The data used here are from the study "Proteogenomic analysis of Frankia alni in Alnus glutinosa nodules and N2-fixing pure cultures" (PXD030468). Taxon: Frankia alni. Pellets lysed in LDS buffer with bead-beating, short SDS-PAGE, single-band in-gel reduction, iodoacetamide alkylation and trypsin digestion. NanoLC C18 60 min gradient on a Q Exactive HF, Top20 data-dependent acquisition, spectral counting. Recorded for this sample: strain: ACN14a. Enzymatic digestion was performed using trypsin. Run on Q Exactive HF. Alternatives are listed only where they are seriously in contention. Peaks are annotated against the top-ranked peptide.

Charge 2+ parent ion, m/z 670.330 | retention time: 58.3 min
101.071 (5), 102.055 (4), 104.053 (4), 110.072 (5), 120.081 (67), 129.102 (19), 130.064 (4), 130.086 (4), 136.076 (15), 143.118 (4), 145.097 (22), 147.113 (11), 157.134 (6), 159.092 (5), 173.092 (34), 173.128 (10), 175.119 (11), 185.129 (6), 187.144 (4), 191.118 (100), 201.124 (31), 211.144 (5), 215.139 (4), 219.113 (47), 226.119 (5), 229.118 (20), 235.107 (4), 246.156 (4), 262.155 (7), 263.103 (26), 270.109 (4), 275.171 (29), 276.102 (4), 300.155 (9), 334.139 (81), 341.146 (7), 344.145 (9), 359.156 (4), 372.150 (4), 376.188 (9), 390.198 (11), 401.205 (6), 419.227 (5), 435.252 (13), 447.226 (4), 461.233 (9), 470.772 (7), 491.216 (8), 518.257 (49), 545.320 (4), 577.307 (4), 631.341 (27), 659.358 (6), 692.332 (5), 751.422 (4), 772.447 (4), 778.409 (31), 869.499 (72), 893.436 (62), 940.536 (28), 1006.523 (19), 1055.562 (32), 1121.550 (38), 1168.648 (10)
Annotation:
147.113 y_1 +K
275.171 y_3 +GA
390.198 y_4 +D
461.233 y_5 +A
518.257 y_6 +G
631.341 y_7 +L
778.409 y_8 +F
893.436 y_9 +D
1006.523 y_10 +I
1121.550 y_11 +D
219.113 b_2 +AF
334.139 b_3 +D
447.226 b_4 +I
129.102 y_1-H2O
130.086 y_1-NH3
201.124 y_2-NH3
191.118 a_2
419.227 a_4
229.118 int DI
235.107 int FD-CO
263.103 int FD
344.145 int DID
376.188 int FDI
491.216 int FDID
120.081 imm. F
Shortlist:
- AFDIDFLGADGAK - 99%
PTMs: none
Chemical formula: C61H90N14O20
Calculated mass: 1338.6456 Da
Share of listed intensity explained: 65%
Bond coverage: 10 of 12
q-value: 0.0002
Neutral mass: 1338.645 Da
Order not fixed by the main ion series: A1-F2, G11-A12
Probably co-isolated: TALDAPLNWIAR (2+), giving b_2 173.092, y_1 175.119, y_2 246.156, b_4 401.205, y_4 545.320, y_5 659.358, y_6 772.447, y_7 869.499, y_8 940.536, y_9 1055.562, y_10 1168.648